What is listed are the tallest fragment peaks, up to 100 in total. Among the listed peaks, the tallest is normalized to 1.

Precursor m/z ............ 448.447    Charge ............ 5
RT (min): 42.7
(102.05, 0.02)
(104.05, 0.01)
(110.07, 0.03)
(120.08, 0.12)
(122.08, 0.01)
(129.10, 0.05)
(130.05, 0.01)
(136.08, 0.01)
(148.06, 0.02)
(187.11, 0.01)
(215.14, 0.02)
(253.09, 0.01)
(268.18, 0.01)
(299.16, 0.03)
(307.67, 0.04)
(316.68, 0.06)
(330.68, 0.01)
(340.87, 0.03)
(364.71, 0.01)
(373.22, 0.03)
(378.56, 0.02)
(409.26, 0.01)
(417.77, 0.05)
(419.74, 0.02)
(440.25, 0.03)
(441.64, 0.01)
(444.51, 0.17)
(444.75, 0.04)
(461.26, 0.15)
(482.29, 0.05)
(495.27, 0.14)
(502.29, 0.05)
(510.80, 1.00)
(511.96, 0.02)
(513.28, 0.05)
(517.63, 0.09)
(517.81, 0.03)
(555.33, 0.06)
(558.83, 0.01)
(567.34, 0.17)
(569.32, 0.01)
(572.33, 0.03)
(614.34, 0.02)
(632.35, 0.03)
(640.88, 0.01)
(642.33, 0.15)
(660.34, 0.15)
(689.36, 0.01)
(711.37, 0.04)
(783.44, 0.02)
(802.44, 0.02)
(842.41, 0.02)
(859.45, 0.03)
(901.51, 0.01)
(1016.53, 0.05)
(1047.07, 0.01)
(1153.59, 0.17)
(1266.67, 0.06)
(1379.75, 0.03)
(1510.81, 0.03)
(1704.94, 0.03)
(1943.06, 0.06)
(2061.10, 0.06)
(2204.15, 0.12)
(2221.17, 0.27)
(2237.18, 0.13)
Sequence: KRLSENMIIHDVLQREKE 99%
Modifications: none | Calculated mass: 2237.1950 Da | Share of listed intensity explained: 17% | Cleavages seen: 9 of 17 | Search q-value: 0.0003 | Organism: Bos taurus | Order not fixed by the main ion series: K1-N6, Q14-K17
Fragment ions: y9 = 1153.59 | b11-18(2+) = 660.34 | y10 = 1266.67 | y8 = 1016.53 | b6-17 = 711.37 | b7 = 859.45 | immonium H = 110.07 | y12 = 1510.81 | y11 = 1379.75 | immonium E = 102.05 | b7-17 = 842.41 | y6 = 802.44 | y1 = 148.06 | b2-17 = 268.18 | y7 = 901.51 | y5 = 689.36 | y1-18 = 130.05 | b6(2+) = 364.71 | immonium M = 104.05

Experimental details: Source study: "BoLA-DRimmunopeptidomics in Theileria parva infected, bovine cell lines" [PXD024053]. Taxon: Bos taurus. There was no protease digestion in this experiment.